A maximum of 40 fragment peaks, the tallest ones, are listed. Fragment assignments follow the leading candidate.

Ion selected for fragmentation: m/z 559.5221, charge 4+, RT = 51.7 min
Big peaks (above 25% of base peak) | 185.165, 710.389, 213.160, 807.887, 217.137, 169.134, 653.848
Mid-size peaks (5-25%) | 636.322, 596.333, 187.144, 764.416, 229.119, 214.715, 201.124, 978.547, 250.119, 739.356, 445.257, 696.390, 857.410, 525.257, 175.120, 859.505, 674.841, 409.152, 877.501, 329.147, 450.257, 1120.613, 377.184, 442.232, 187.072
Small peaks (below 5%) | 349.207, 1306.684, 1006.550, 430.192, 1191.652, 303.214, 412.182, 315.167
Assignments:
175.120 → y1
217.137 → a2
315.167 → internal-SNL
377.184 → internal-NYV
409.152 → internal-MNY
445.257 → y7²⁺
674.841 → y11²⁺
739.356 → y12²⁺
807.887 → y13²⁺
857.410 → y14²⁺
Candidate sequences:
#1 IMNYVHETNEDIMSNLRR (0.90)
Modified residues: none | Formula: C93H151N29O31S2 | Theoretical neutral mass: 2234.0572 Da | Share of listed intensity explained: 23% | Observed mass: 2234.059 Da

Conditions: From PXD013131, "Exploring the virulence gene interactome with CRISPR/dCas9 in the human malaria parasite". The biological material was derived from Plasmodium falciparum 3D7. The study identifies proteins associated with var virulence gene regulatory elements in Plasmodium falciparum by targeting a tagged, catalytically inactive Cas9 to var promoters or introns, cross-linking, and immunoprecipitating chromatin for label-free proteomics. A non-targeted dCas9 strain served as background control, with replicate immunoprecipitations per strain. Enzyme: trypsin. Spectra were recorded on Q Exactive HF-X using HCD fragmentation.